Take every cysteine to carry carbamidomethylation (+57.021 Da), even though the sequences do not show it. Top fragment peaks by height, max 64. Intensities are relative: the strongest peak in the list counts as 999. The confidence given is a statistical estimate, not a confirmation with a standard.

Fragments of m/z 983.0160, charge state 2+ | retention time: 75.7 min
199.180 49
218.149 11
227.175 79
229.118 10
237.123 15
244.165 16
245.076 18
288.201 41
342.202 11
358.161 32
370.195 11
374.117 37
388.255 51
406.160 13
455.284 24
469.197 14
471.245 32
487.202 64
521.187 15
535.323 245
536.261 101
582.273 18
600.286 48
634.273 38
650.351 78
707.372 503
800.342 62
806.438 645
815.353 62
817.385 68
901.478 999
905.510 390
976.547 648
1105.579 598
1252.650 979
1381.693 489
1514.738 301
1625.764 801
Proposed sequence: ILLDEEFEAVVGDFGLAK 99%
Formula: C91H141N19O29
Calculated monoisotopic mass: 1964.0143 Da
Mass error: +1.6 ppm
Intensity explained: 76%
Assigned peaks:
- a2+, 199.180
- y2+, 218.149
- b2+, 227.175
- int(LD), 229.118
- int(DE), 245.076
- int(LLD), 342.202
- int(LDE), 358.161
- int(DEE), 374.117
- y4+, 388.255
- int(EEF), 406.160
- b4+, 455.284
- int(LLDE), 471.245
- int(LDEE), 487.202
- int(DEEF), 521.187
- y5+, 535.323
- y6+, 650.351
- y7+, 707.372
- y8+, 806.438
- y9+, 905.510
- y10+, 976.547
- y11+, 1105.579
- y12+, 1252.650
- y13+, 1381.693
- y15+, 1625.764

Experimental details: The sample derives from Solanum tuberosum. GST-StBPA incubated with MBP-StBAK1 kinase domain (30°C, 40 min); FASP digestion with DTT/IAM and trypsin; nanoAcquity nanoLC on a C18 column with a 65 min gradient; Q Exactive, data-dependent top-10 MS/MS. Conditions of this sample: material: recombinant protein (GST-StBPA) in vitro kinase reaction; treatment: MBP-StBAK1 kinase domain. The sample was digested using trypsin. The instrument in this experiment was Q Exactive.